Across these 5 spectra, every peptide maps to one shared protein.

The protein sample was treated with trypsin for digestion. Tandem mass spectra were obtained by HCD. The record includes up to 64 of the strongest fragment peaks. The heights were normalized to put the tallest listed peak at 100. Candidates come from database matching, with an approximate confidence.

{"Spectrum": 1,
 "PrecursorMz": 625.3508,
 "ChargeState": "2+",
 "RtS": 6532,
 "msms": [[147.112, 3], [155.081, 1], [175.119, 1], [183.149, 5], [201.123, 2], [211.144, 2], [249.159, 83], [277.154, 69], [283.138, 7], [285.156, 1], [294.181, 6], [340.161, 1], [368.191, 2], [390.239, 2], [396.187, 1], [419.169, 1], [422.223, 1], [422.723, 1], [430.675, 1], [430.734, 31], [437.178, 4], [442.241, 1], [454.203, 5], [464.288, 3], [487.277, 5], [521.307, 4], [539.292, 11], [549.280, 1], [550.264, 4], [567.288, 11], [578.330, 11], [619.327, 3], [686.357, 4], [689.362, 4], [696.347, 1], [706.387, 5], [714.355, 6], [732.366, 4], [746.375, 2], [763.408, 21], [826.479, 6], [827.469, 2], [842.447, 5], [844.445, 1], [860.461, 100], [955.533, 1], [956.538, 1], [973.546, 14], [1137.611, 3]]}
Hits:
- IYLPGQGGGIFK	0.99
Matched peaks:
y1: 147.112
internal PG: 155.081
internal LP-CO: 183.149
internal LP: 211.144
a2: 249.159
b2: 277.154
internal PGQ: 283.138
internal GGGI: 285.156
y2: 294.181
internal PGQG: 340.161
b3: 390.239
y9-NH3++: 422.223
y9-NH3++ iso1: 422.723
y9++: 430.734
internal PGQGGG: 454.203
y4: 464.288
y10++: 487.277
y5: 521.307
y6: 578.330
y7-NH3: 689.362
y7: 706.387
y8-NH3: 746.375
y8: 763.408
y9: 860.461
y10: 973.546

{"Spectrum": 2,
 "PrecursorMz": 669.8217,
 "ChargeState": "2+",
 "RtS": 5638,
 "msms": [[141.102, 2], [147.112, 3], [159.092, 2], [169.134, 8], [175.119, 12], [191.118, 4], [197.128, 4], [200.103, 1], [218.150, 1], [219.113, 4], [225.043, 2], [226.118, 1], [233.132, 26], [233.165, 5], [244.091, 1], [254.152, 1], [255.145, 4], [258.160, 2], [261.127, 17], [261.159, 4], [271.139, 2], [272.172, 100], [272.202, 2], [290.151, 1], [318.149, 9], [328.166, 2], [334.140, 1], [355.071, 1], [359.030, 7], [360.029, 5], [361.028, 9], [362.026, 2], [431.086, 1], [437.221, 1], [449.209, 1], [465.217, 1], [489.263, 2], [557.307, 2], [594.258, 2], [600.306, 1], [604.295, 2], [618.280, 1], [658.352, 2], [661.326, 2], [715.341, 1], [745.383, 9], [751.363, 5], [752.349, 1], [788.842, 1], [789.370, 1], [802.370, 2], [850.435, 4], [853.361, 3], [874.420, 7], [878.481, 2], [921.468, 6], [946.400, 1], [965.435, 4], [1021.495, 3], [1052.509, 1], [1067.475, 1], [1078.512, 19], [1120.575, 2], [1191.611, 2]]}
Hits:
- M(+15.99)LGFESTIGDPR	0.99
Matched peaks:
y1: 175.119
b2-CH4SO: 197.128
a2: 233.132
b3-CH4SO: 254.152
y2-NH3: 255.145
b2: 261.127
y2: 272.172
a3: 290.151
b3: 318.149
internal GFE: 334.140
a4: 437.221
b4: 465.217
y5: 557.307
b5: 594.258
y6: 658.352
y7: 745.383
y8: 874.420
y9: 1021.495
b10: 1067.475
y10: 1078.512
y11: 1191.611
Probable co-eluting peptide: FIIYSDAAAPDR (2+, m/z 669.84): b2 261.159, y6 600.306, y7 715.341, y8 802.370, y9 965.435

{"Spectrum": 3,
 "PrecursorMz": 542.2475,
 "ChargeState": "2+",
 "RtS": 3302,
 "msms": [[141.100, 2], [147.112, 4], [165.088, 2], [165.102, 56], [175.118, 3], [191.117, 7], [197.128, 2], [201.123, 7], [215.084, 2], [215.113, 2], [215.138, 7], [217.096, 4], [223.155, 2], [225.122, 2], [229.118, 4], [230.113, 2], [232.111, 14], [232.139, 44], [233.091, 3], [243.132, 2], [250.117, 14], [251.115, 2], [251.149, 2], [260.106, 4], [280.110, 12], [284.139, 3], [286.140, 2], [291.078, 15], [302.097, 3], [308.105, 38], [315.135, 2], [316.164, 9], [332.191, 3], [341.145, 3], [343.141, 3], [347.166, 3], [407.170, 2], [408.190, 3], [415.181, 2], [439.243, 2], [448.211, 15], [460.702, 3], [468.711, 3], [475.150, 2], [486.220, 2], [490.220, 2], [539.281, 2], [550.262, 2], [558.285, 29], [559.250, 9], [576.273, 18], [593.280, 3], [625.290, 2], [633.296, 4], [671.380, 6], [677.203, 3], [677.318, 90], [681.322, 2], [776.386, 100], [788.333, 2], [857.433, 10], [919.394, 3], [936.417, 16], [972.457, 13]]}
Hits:
- FC(+57.02)VTQTDGR	0.99
Matched peaks:
y1: 175.118
internal VT: 201.123
y2-NH3: 215.113
internal TQ: 230.113
internal C(+57.02)V-CO: 232.111
y2: 232.139
internal C(+57.02)V: 260.106
a2: 280.110
b2: 308.105
y3: 347.166
b3: 407.170
y4: 448.211
y8++: 468.711
y5-NH3: 559.250
y5: 576.273
y6: 677.318
y7: 776.386
y8-NH3: 919.394
y8: 936.417

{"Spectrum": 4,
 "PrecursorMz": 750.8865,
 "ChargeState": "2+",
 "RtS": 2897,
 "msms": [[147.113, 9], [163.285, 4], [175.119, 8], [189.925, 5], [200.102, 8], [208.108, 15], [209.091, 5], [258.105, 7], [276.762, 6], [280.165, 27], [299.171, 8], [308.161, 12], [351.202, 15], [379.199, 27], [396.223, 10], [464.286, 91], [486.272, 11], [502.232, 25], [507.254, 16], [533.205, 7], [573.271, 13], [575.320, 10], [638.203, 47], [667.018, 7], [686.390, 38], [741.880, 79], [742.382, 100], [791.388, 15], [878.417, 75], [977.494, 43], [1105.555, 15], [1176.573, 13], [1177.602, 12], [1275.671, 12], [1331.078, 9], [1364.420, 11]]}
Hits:
- QPVAQVSSEQNSVK	0.99
Matched peaks:
y1: 147.113
internal AQ: 200.102
b2-H2O: 208.108
b2-NH3: 209.091
internal VAQ: 299.171
b3-NH3: 308.161
b4-NH3: 379.199
b4: 396.223
b5-NH3: 507.254
y5: 575.320
precursor-H2O++: 741.880
precursor-NH3++: 742.382
y7: 791.388
y8: 878.417
y9: 977.494
y10: 1105.555
y11: 1176.573
y12: 1275.671

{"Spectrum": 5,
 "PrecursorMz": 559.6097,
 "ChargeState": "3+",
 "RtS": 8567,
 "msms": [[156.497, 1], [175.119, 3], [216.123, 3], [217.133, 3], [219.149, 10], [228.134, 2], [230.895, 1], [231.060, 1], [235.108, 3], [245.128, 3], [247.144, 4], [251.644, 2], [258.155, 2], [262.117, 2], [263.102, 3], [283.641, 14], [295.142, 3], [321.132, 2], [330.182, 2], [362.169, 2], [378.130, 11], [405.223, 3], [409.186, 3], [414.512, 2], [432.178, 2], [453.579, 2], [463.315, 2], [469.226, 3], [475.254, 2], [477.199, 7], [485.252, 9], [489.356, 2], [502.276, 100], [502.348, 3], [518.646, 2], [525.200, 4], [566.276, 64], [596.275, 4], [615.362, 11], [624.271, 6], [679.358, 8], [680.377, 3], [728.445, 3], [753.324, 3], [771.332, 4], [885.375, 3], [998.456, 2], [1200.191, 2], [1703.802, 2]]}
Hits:
- VFDDFFNLLPFM(+15.99)R	0.99
Matched peaks:
y1: 175.119
a2: 219.149
b2: 247.144
y4-CH4SO++: 251.644
y2-CH4SO: 258.155
y4++: 283.641
b3: 362.169
internal FDD: 378.130
y3-CH4SO: 405.223
internal FFN: 409.186
y3: 469.226
b4: 477.199
y4-CH4SO: 502.276
internal FDDF: 525.200
y4: 566.276
a5: 596.275
y5-CH4SO: 615.362
b5: 624.271
y5: 679.358
y6-CH4SO: 728.445
b6-H2O: 753.324
b6: 771.332
b7: 885.375
b8: 998.456

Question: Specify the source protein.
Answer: Uncharacterized protein (B9G79_07050, A0A1Z3N7B5, Bdellovibrio bacteriovorus).

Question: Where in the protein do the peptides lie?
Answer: FCVTQTDGR (232-240), MLGFESTIGDPR (356-367), IYLPGQGGGIFK (381-392), QPVAQVSSEQNSVK (429-442), VFDDFFNLLPFMR (610-622).

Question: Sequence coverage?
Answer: The protein has 699 residues and they cover 60 of them (9%).